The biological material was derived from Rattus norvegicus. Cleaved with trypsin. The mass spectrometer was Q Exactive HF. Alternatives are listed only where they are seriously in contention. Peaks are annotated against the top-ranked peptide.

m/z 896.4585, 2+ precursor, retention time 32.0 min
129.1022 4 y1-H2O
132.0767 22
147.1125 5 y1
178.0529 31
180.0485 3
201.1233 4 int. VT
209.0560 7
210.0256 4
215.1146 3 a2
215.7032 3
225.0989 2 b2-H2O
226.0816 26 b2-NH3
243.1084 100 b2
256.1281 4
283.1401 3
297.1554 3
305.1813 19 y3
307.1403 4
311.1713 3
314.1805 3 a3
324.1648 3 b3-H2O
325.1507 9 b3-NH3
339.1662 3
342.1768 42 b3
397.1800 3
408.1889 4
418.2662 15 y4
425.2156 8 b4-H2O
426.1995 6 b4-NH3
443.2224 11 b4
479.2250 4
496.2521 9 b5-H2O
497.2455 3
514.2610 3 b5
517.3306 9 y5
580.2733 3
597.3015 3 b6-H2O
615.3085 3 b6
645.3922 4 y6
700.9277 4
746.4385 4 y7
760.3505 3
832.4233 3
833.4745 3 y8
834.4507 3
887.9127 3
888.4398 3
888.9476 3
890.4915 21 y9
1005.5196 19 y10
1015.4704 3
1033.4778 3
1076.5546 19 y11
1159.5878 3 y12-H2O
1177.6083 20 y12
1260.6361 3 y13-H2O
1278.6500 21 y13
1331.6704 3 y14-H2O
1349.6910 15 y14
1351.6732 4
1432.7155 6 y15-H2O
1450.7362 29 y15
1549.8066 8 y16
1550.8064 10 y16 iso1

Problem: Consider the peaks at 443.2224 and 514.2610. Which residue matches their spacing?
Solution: The spacing of 71.0386 matches alanine (A), whose residue mass is 71.0371.

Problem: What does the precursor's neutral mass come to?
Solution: 1790.902 Da, which is the difference m/z − 1.00728 multiplied by 2.

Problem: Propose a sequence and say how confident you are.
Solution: NQVTATTADGSTQVIGTK
ID confidence: high
Could also be: none in contention